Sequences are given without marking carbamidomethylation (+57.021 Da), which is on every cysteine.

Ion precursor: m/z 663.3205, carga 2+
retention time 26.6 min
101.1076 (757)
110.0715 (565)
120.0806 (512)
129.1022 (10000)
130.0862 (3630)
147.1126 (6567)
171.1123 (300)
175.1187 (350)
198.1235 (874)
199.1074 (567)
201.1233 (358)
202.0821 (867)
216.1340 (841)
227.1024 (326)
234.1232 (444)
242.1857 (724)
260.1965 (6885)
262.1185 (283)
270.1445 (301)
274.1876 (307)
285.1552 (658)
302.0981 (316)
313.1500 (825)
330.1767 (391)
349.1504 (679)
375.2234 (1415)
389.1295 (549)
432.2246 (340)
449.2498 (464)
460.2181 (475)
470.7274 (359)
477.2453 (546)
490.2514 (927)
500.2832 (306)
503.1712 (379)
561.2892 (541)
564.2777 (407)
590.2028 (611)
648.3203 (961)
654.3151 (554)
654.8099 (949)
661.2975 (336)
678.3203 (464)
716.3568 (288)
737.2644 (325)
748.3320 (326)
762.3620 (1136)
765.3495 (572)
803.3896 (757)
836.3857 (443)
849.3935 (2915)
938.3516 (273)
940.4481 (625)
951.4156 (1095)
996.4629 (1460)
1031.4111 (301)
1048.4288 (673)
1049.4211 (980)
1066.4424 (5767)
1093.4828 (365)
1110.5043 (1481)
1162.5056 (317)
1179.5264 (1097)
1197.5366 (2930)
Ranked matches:
1. KSNFSNSADDIK (99%)
Formula: C55H88N16O22; Intensity explained: 89%; Bonds covered: 11 of 11; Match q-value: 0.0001; Source protein: Chromobox protein homolog 5 (CBX5, P45973); Protein positions: 91-102; Protein's organism: Homo sapiens; Measured neutral mass: 1324.626 Da
Annotated peaks: y1-18 (129.1022); y2 (260.1965); y1 (147.1126); b10 (1066.4424); y1-17 (130.0862); y11 (1197.5366); y8 (849.3935); y10 (1110.5043); y9 (996.4629); y3 (375.2234); y7 (762.3620); b11 (1179.5264); b9 (951.4156); b10-17 (1049.4211); y6 (648.3203); parent-17^2 (654.8099); y4 (490.2514); b2-18 (198.1235); int(SN) (202.0821); b2 (216.1340); b3-17 (313.1500); a1 (101.1076); y2-18 (242.1857); int(SNF) (349.1504); b10-18 (1048.4288); b7 (765.3495); b2-17 (199.1074); parent-18^2 (654.3151); int(SADD) (389.1295); b4 (477.2453); y5 (561.2892); immonium F (120.0806); b4-17 (460.2181); a4 (449.2498); b6 (678.3203); int(NF-28) (234.1232); b8 (836.3857); b5 (564.2777); b3 (330.1767); y10-17 (1093.4828); b6-17 (661.2975); b7-17 (748.3320); b11-17 (1162.5056); int(ADD) (302.0981); int(NF) (262.1185)

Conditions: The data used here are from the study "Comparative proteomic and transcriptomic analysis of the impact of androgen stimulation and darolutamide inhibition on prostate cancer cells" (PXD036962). Derived from Homo sapiens. Sample conditions: strain: VCaP; material: prostate cancer cell line. The sample was digested using trypsin. How were the spectra acquired? On Q Exactive Plus, using HCD.